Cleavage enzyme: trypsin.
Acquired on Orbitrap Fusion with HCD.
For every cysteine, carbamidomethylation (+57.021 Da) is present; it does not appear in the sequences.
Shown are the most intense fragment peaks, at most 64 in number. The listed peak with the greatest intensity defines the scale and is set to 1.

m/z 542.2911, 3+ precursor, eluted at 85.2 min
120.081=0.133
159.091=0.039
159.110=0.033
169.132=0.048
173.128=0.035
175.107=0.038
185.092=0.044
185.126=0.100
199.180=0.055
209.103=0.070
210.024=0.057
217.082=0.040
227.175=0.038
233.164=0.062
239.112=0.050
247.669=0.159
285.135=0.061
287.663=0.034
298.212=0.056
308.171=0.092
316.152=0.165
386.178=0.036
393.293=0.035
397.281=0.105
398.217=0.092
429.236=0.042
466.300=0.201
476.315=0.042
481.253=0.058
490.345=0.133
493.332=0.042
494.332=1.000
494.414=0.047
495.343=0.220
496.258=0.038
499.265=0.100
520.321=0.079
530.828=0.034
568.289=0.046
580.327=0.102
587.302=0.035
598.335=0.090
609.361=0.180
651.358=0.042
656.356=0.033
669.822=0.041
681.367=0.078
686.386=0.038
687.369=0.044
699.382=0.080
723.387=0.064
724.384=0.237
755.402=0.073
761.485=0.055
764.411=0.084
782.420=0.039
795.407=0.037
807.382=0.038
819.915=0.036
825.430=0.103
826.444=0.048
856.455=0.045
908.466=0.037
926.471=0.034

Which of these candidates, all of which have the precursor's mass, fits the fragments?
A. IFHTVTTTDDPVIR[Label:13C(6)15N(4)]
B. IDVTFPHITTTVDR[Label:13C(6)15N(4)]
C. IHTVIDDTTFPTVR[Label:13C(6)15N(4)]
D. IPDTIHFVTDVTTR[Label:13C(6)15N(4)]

Select A (IFHTVTTTDDPVIR[Label:13C(6)15N(4)]). Per candidate, the matched b and y ions number 13 for A, 2 for B, 1 for C and 1 for D.

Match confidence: confident
Identified fragments: 120.081: imm F; 185.126: y1; 217.082: TD internal; 233.164: a2; 239.112: HT internal; 247.669: y4 2+; 285.135: FH internal; 298.212: y2; 397.281: y3; 398.217: b3; 481.253: b4-H2O; 494.332: y4; 499.265: b4; 580.327: b5-H2O; 598.335: b5; 609.361: y5; 681.367: b6-H2O; 699.382: b6; 724.384: y6; 782.420: b7-H2O; 825.430: y7; 908.466: y8-H2O; 926.471: y8